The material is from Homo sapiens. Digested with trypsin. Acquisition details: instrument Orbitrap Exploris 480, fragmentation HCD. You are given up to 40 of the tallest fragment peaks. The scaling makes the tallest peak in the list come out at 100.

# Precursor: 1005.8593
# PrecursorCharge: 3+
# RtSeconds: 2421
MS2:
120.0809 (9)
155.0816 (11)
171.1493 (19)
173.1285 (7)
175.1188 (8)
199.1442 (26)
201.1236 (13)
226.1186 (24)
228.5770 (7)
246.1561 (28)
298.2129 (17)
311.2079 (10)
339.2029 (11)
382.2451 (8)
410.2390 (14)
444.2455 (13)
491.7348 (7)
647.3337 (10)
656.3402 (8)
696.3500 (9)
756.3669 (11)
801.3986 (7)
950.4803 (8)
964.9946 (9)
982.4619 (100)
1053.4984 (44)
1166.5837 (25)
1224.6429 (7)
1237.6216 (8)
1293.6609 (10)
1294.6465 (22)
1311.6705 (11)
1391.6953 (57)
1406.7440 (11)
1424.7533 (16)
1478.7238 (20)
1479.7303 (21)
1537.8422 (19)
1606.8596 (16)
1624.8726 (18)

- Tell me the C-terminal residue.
  That is arginine (R).

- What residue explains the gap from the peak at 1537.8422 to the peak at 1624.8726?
  Between the peaks lies a gap of 87.0304, matching serine (S), for which the residue mass is 87.0320.

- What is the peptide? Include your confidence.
  VVVLSTVHTC[Carbamidomethyl]QSLLSPGALAPEFFTDAR
Probability: 99%

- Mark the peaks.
  y1 (175.1188) | y2 (246.1561) | y6 (756.3669) | y8 (982.4619) | y8(2+) (491.7348) | y9 (1053.4984) | y10 (1166.5837) | y11 (1237.6216) | y12 (1294.6465) | y13 (1391.6953) | y13(2+) (696.3500) | y14 (1478.7238) | b2 (199.1442) | b3 (298.2129) | b11 (1224.6429) | b12 (1311.6705) | b12(2+) (656.3402) | b13 (1424.7533) | b14 (1537.8422) | b15 (1624.8726) | b12-H2O (1293.6609) | b12-H2O(2+) (647.3337) | b13-H2O (1406.7440) | b15-H2O (1606.8596) | a2 (171.1493) | int. PG (155.0816) | int. LS-CO (173.1285) | int. LS (201.1236) | int. PGA (226.1186) | int. PGAL (339.2029) | int. PGALA (410.2390) | immonium F (120.0809) | y14 isotope (1479.7303)

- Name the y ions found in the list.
  y1, y2, y6, y8, y9, y10, y11, y12, y13 and y14.

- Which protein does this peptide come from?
  3'-5' exoribonuclease HELZ2 (HELZ2, Q9BYK8), residues 1116 to 1143.